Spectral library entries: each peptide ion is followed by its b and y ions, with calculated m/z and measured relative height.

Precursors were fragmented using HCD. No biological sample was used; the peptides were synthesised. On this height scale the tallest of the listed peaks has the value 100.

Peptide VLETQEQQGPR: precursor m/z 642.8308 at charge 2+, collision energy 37
[1185.586,10] = y10;
[1072.502,100] = y9;
[943.459,92] = y8;
[842.411,43] = y7;
[714.353,61] = y6;
[585.310,46] = y5;
[472.233,2] = y8^2+;
[457.252,27] = y4;
[443.250,2] = b4;
[421.709,1] = y7^2+;
[342.202,9] = b3;
[329.193,45] = y3;
[272.172,15] = y2;
[213.160,69] = b2;
[175.119,8] = y1

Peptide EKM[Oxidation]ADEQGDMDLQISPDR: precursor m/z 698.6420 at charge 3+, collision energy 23
[1379.545,9] = b12;
[1266.461,11] = b11;
[1151.434,2] = b10;
[1074.525,4] = y9;
[1020.394,7] = b9;
[943.484,16] = y8;
[854.364,2] = b15^2+;
[848.345,5] = b7;
[845.373,4] = y15^2+;
[828.457,11] = y7;
[810.848,18] = b14^2+;
[754.306,40] = b13^2+;
[720.287,2] = b6;
[715.373,58] = y6;
[690.276,24] = b12^2+;
[633.734,25] = b11^2+;
[591.244,2] = b5;
[587.315,85] = y5;
[510.701,5] = b9^2+;
[474.231,100] = y4;
[414.732,9] = y7^2+;
[387.199,29] = y3;
[358.190,11] = y6^2+;
[175.119,7] = y1

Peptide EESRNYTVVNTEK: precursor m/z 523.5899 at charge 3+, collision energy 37
[979.448,5] = b8;
[880.380,14] = b7;
[790.430,22] = y7;
[779.332,13] = b6;
[720.360,3] = y12^2+;
[689.383,68] = y6;
[655.839,17] = y11^2+;
[616.269,14] = b5;
[590.314,100] = y5;
[502.226,5] = b4;
[491.246,67] = y4;
[377.203,41] = y3;
[276.155,24] = y2;
[259.092,3] = b2;
[147.113,21] = y1

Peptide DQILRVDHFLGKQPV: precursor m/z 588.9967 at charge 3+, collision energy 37
[1294.690,2] = b11;
[1237.669,2] = b10;
[1124.585,4] = b9;
[977.516,17] = b8;
[840.457,38] = b7;
[775.926,9] = b13^2+;
[725.430,5] = b6;
[711.896,5] = b12^2+;
[648.365,3] = y11^2+;
[647.849,5] = b11^2+;
[641.398,2] = y6;
[626.362,4] = b5;
[619.338,4] = b10^2+;
[562.796,13] = b9^2+;
[528.314,3] = y5;
[489.262,36] = b8^2+;
[357.177,6] = b3;
[343.198,2] = y3;
[244.093,32] = b2;
[215.139,100] = y2;
[118.086,5] = y1

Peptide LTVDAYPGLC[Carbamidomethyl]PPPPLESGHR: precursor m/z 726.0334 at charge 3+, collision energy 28
[1513.758,2] = y14;
[1246.600,4] = y11;
[1090.524,7] = b10;
[1086.569,65] = y10;
[989.516,28] = y9;
[981.481,4] = y18^2+;
[931.946,4] = y17^2+;
[930.493,6] = b9;
[892.464,27] = y8;
[874.433,2] = y16^2+;
[838.914,9] = y15^2+;
[817.409,7] = b8;
[795.411,13] = y7;
[757.383,64] = y14^2+;
[698.358,3] = y6;
[663.335,10] = b6;
[623.803,12] = y11^2+;
[585.274,1] = y5;
[543.788,100] = y10^2+;
[500.271,7] = b5;
[495.262,25] = y9^2+;
[456.231,4] = y4;
[446.735,23] = y8^2+;
[398.209,3] = y7^2+;
[215.139,12] = b2;
[175.119,4] = y1

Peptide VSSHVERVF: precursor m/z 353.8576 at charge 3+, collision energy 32
[873.458,1] = y7;
[786.426,14] = y6;
[649.367,100] = y5;
[550.298,57] = y4;
[480.749,8] = y8^2+;
[437.233,10] = y7^2+;
[421.256,15] = y3;
[411.199,4] = b4;
[398.209,2] = b7^2+;
[393.716,62] = y6^2+;
[265.155,3] = y2;
[166.086,8] = y1